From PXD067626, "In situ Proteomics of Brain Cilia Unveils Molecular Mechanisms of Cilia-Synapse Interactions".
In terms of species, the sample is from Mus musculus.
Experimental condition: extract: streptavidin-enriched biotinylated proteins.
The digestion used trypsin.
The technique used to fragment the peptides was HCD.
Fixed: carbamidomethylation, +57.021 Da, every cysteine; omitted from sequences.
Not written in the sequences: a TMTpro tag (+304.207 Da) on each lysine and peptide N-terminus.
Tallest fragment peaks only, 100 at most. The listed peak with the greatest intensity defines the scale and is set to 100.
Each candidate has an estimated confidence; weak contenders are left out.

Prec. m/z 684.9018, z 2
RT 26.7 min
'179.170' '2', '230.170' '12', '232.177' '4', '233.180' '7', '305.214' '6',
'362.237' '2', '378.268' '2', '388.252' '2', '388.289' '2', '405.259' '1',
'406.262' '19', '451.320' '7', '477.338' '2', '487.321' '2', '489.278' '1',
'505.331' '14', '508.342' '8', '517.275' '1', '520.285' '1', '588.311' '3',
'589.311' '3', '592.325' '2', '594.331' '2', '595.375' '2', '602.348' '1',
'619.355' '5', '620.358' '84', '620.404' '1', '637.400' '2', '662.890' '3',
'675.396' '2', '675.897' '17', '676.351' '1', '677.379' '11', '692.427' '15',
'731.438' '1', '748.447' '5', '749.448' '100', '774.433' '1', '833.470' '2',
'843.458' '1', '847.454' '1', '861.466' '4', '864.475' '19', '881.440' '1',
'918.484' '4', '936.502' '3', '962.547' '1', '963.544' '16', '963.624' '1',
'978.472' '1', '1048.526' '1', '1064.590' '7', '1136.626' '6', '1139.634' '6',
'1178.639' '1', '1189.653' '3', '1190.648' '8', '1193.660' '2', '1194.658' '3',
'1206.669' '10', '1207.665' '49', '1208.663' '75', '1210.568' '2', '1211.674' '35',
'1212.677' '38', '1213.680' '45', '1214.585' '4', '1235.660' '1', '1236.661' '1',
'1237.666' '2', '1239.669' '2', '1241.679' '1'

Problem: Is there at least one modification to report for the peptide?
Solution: The answer is no.

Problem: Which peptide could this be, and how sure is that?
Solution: TVDGPSGK
Match confidence: almost certain
Other possibilities: none

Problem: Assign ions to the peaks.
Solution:
y5	749.448
b3	620.358
y6	864.475
b1	406.262
prec-H2O++	675.897
y7	963.544
y4	692.427
b2	505.331
b4	677.379
y2	508.342
y1	451.320
whole tag	305.214
b6	861.466
b7	918.484
y3	595.375
a2	477.338
a1	378.268
y4-NH3	675.396
b2-H2O	487.321
a6	833.470
b5	774.433
b3-H2O	602.348
y6-NH3	847.454
b6-H2O	843.458
y5-H2O	731.438

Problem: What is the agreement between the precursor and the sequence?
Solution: Referenced to the computed m/z of 684.9026, the error is -1.1 ppm.

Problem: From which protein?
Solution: Glyceraldehyde-3-phosphate dehydrogenase (Gapdh, P16858), residues 185 to 192 (not unique: other genes encoding it, 3).

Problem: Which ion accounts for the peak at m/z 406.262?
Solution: The identity of the m/z 406.262 peak is b1: the first residue (T), charge 1+.